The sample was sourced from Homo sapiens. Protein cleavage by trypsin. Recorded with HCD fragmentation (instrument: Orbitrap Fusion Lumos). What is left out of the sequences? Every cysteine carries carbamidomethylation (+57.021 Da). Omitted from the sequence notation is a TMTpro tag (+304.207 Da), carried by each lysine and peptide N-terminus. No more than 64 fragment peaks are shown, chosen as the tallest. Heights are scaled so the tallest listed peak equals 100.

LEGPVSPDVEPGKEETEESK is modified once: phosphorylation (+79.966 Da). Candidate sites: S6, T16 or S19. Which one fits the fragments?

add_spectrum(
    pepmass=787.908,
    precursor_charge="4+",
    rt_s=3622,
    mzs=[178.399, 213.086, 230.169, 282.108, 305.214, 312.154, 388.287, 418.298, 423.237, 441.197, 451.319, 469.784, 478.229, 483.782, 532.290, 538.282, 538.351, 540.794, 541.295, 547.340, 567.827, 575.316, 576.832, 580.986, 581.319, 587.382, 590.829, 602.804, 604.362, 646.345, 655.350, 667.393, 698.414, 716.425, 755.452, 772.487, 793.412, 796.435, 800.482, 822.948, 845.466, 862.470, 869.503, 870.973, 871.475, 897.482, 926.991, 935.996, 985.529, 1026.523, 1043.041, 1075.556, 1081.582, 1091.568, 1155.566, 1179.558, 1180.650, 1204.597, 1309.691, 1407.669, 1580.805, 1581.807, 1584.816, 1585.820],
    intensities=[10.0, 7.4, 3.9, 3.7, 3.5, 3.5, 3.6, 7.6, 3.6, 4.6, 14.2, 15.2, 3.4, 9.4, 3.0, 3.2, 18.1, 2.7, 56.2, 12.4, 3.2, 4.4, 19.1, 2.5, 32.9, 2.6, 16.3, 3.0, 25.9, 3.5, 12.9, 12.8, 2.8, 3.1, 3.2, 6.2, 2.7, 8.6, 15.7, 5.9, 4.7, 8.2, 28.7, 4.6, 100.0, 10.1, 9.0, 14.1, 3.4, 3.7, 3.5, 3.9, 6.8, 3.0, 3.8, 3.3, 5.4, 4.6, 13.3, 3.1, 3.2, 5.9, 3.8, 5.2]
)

Assigned site S6: LEGPVS(+79.97)PDVEPGKEETEESK. Evidence: y10³⁺ at 581.319, y10²⁺ at 871.475 and y11²⁺ at 935.996. Fits S6. Does not fit T16. Ion evidence (y2 at 538.351, y10³⁺ at 581.319 and y10²⁺ at 871.475) fits S6, not S19.

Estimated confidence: very strong, 99%
Explained peaks: 871.475 -> y10²⁺, 581.319 -> y10³⁺, 869.503 -> b6-H3PO4, 604.362 -> b3, 538.351 -> y2, 800.482 -> b5, 451.319 -> y1, 935.996 -> y11²⁺, 1309.691 -> b10-H3PO4, 667.393 -> y3, 547.340 -> b2, 897.482 -> y5, 926.991 -> y11-H2O²⁺, 796.435 -> y4, 862.470 -> y10-H2O²⁺, 418.298 -> b1, 213.086 -> int(PD), 1081.582 -> b8-H3PO4, 772.487 -> a5, 822.948 -> y9²⁺, 1180.650 -> b9-H3PO4, 845.466 -> int(PGKEE), 441.197 -> int(PDVE), 1155.566 -> y7, 1026.523 -> y6, 305.214 -> whole tag, 1043.041 -> y13²⁺, 312.154 -> int(PDV), 985.529 -> y12²⁺, 1179.558 -> b8, 716.425 -> int(EPGK), 1407.669 -> b10, 1091.568 -> y14²⁺, 587.382 -> int(PGK)